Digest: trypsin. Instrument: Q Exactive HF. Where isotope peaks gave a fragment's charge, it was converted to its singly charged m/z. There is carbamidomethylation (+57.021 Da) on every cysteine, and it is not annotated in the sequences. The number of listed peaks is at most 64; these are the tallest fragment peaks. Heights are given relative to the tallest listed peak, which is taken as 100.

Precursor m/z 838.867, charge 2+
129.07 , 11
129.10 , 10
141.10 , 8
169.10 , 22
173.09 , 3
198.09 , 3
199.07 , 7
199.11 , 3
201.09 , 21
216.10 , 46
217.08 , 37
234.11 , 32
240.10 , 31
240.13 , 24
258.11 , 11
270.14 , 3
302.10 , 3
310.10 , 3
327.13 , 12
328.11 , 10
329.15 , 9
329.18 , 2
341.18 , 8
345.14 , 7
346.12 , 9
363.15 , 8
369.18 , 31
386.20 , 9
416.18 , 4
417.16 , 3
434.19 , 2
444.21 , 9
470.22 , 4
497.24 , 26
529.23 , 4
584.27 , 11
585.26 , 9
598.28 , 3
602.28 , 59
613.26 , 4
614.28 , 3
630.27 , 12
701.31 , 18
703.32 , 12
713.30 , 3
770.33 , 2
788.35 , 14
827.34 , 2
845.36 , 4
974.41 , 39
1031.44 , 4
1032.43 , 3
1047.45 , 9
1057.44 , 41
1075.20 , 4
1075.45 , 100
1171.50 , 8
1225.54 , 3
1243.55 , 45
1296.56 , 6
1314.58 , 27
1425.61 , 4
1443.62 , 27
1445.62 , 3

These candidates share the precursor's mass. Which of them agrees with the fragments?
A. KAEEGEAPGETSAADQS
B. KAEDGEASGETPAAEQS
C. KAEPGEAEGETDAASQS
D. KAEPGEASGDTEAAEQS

KAEDGEASGETPAAEQS, labeled B. The b and y ions that match come to 3 for A, 17 for B, 3 for C and 7 for D.

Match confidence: 99%
Assigned peaks:
ion	m/z
b11	1075.45
y6	602.28
y2-H2O	216.10
b13	1243.55
b11-H2O	1057.44
b10	974.41
y2-NH3	217.08
y2	234.11
int PAAE	369.18
int EQ-H2O	240.10
b15	1443.62
b14	1314.58
int PAAEQ	497.24
int PAA	240.13
int PA	169.10
int AE	201.09
b7	701.31
b8	788.35
b6	630.27
y7	703.32
int EQ	258.11
y6-H2O	584.27
y6-NH3	585.26
int AEQ	329.15
y11	1047.45
b4	444.21
y3-NH3	346.12
y3	363.15
int TPAA	341.18
int PA-CO	141.10
y3-H2O	345.14
b14-H2O	1296.56
b9	845.36
y4-H2O	416.18
b15-H2O	1425.61
b11-H2O(2+)	529.23
int AE-CO	173.09
int TP	199.11
int TPA	270.14
b15-H2O(2+)	713.30
int EDG	302.10
b13-H2O	1225.54
y4-NH3	417.16
b3	329.18
y4	434.19
b8-H2O	770.33